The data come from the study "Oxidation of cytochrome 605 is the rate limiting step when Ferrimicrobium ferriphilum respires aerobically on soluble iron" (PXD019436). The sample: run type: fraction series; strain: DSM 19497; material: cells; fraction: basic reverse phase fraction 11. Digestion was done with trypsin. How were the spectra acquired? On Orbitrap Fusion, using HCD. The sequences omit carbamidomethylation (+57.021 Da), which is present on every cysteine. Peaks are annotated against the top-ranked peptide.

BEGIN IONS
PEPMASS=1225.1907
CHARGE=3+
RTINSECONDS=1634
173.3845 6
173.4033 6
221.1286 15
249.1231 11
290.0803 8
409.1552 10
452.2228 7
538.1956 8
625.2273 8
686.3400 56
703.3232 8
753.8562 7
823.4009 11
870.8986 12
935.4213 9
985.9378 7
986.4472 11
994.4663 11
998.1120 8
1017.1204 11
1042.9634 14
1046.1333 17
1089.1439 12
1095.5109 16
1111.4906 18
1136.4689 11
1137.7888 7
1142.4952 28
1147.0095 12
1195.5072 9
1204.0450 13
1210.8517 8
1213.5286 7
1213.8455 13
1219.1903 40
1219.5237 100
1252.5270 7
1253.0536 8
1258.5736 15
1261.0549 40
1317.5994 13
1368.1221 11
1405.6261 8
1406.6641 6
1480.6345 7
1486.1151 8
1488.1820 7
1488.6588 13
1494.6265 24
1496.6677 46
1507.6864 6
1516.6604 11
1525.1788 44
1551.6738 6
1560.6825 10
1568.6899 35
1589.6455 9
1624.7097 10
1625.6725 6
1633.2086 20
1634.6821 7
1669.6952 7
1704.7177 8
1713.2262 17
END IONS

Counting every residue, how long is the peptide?
31 amino acid residues.

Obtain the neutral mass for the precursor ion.
That works out to 3672.550 Da: (m/z − 1.00728) × 3.

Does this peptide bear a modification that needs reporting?
Yes, this peptide has deamidation on Q4.

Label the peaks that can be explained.
221.1286 a2, 249.1231 b2, 290.0803 internal CQ[Deamidated], 409.1552 b3, 452.2228 y3, 538.1956 b4, 625.2273 b5, 686.3400 y5, 703.3232 y11(2+), 753.8562 y12(2+), 823.4009 y6, 870.8986 y14(2+), 935.4213 y15(2+), 985.9378 y16(2+), 986.4472 y16(2+) 13C, 994.4663 y8, 1042.9634 y17(2+), 1089.1439 y28(3+), 1095.5109 y9, 1111.4906 y18(2+), 1147.0095 y19(2+), 1195.5072 y20-NH3(2+), 1204.0450 y20(2+), 1219.1903 parent-H2O(3+), 1219.5237 parent-NH3(3+), 1252.5270 y21-NH3(2+), 1258.5736 y10, 1261.0549 y21(2+), 1317.5994 y22(2+), 1368.1221 y23(2+), 1405.6261 y11, 1486.1151 b26-NH3(2+), 1488.6588 y12-H2O, 1494.6265 b26(2+), 1496.6677 y25(2+), 1516.6604 y26-NH3(2+), 1525.1788 y26(2+), 1568.6899 y27(2+), 1589.6455 b14, 1624.7097 y28-NH3(2+), 1633.2086 y28(2+), 1704.7177 y29-NH3(2+), 1713.2262 y29(2+)

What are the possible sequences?
TFCQ[Deamidated]SGPCTINNAHNTESFTFYTGNHPHNYR, firm